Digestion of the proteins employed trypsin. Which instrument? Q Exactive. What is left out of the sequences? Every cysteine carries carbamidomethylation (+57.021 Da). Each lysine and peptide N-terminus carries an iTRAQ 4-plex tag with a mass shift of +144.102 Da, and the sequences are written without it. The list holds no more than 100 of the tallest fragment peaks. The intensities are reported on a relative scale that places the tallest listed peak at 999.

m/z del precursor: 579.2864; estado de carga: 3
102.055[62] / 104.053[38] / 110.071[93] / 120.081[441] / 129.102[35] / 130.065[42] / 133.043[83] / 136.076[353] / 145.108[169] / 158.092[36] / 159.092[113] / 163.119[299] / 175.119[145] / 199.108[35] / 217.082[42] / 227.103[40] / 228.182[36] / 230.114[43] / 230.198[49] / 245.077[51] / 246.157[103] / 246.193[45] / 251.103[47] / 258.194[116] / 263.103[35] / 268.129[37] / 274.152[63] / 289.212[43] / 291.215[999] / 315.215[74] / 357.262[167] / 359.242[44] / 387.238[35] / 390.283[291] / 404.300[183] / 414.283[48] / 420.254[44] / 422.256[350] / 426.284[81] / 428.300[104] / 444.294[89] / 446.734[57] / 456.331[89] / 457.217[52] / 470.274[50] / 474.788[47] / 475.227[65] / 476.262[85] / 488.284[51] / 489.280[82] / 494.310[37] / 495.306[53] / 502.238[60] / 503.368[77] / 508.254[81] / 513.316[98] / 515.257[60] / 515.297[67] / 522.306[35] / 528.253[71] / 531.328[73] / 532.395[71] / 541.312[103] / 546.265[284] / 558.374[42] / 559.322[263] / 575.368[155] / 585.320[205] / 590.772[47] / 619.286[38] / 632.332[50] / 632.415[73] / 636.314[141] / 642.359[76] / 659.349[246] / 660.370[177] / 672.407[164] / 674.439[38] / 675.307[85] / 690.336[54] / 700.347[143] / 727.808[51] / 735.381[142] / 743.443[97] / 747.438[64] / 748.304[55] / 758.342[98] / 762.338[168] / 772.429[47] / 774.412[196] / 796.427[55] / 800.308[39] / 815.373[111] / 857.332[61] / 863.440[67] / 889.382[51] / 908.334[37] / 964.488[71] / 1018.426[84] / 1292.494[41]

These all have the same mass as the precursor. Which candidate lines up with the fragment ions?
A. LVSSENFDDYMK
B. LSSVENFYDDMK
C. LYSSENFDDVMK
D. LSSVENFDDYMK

Option A: LVSSENFDDYMK.

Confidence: 99%
Assignments:
ion	m/z
y1	291.215
y2	422.256
y3	585.320
y4	700.347
y5	815.373
b1	258.194
b2	357.262
b3	444.294
b4	531.328
b5	660.370
b6	774.412
b3-H2O	426.284
b4-H2O	513.316
b5-H2O	642.359
a1	230.198
E immonium	102.055
M immonium	104.053
F immonium	120.081
Y immonium	136.076
whole tag	145.108